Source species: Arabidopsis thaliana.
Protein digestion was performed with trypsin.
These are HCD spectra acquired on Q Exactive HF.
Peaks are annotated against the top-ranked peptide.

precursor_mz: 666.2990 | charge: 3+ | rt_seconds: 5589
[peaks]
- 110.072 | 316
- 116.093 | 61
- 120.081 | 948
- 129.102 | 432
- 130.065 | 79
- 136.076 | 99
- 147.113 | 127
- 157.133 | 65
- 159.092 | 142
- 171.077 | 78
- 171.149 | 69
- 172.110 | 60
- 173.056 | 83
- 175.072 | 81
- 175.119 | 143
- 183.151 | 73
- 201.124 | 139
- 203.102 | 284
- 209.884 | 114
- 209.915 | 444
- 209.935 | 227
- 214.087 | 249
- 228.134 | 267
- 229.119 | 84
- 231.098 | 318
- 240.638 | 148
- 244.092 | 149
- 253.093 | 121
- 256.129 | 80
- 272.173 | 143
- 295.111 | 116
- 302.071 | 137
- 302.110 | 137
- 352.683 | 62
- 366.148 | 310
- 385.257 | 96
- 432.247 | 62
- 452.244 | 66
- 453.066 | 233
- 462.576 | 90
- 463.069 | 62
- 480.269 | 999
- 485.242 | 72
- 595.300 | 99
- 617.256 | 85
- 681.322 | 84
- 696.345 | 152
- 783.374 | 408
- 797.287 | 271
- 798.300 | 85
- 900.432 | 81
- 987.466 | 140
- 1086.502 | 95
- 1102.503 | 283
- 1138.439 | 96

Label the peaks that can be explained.
480.269 y4, 120.081 immonium F, 783.374 y7, 231.098 b2, 110.072 immonium H, 366.148 FM[Oxidation]A internal, 203.102 a2, 1102.503 y10, 696.345 y6, 240.638 y4++, 175.119 y1, 159.092 immonium W, 987.466 y9, 295.111 FM[Oxidation] internal, 595.300 y5, 173.056 DG internal

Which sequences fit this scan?
TEFM[Oxidation]ALWDGFSTDPHAR
Assignment confidence: 0.99
Other contenders: none